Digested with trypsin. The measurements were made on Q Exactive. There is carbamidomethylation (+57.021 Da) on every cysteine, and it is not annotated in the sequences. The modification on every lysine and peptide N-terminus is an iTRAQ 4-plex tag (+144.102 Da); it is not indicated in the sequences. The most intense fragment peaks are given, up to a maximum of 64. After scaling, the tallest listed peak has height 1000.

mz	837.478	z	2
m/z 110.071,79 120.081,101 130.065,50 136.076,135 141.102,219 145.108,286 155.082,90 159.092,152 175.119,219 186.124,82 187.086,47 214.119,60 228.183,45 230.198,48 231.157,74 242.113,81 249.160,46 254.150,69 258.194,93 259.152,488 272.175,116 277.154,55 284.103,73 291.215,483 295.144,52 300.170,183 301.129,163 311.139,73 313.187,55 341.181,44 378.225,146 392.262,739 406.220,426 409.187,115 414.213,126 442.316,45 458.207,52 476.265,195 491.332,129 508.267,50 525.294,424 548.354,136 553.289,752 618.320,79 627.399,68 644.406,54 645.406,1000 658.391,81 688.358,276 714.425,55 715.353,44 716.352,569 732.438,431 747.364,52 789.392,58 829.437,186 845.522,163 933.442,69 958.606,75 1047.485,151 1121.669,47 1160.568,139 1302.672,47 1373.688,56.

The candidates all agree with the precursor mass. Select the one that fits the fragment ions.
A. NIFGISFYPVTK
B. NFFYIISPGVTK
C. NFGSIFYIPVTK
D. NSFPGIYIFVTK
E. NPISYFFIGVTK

Answer: B
b and y ions matched in the spectrum: 4 for A, 14 for B, 5 for C, 4 for D and 5 for E.

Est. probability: 99%
Peaks accounted for:
| m/z | ion |
|---|---|
| 120.081 | Imm-F |
| 136.076 | Imm-Y |
| 145.108 | whole tag |
| 155.082 | int PG |
| 231.157 | a(1) |
| 242.113 | int SPG |
| 249.160 | int YI-CO |
| 254.150 | int PGV |
| 259.152 | b(1) |
| 277.154 | int YI |
| 291.215 | y(1) |
| 295.144 | int FF |
| 311.139 | int FY |
| 341.181 | int SPGV |
| 378.225 | a(2) |
| 392.262 | y(2) |
| 406.220 | b(2) |
| 458.207 | int FFY |
| 491.332 | y(3) |
| 525.294 | a(3) |
| 548.354 | y(4) |
| 553.289 | b(3) |
| 627.399 | y(5)-H2O |
| 645.406 | y(5) |
| 688.358 | a(4) |
| 714.425 | y(6)-H2O |
| 716.352 | b(4) |
| 732.438 | y(6) |
| 829.437 | b(5) |
| 845.522 | y(7) |
| 958.606 | y(8) |
| 1121.669 | y(9) |